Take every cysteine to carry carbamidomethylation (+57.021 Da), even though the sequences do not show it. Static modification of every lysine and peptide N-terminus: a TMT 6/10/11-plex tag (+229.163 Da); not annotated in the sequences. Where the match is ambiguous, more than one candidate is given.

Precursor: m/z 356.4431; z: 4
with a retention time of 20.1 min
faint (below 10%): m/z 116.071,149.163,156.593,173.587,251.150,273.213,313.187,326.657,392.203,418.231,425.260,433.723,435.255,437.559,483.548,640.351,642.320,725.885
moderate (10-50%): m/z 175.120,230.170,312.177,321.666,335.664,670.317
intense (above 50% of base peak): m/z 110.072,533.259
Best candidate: MGDHLTNLHR (99%)
Precursor error: +2.3 ppm
Matched intensity: 88%
Bonds covered: 7 of 9
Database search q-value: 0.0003
Protein match: Ferritin light chain (FTL, P02792)
Observed mass: 1421.743 Da
Order not fixed by the main ion series: M1-G2, T6-N7
Peak annotations: 110.072 = immonium H, 156.593 = y2^2, 175.120 = y1, 230.170 = intact tag, 251.150 = int(HL), 312.177 = y2, 326.657 = b4-H2O^2, 335.664 = b4^2, 392.203 = b5^2, 418.231 = b2, 425.260 = y3, 433.723 = b6-H2O^2, 533.259 = b3, 640.351 = y5, 642.320 = a4, 670.317 = b4

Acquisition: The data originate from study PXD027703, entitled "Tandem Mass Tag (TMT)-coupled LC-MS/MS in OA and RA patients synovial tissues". The origin of the sample is Homo sapiens. Sample conditions: run type: fraction series; material: synovial tissue; mixed groups: rheumatoid arthritis pools and osteoarthritis pools; extract: high pH reversed-phase peptide fraction. Enzymatic digestion was performed using trypsin. Measured on Q Exactive (HCD).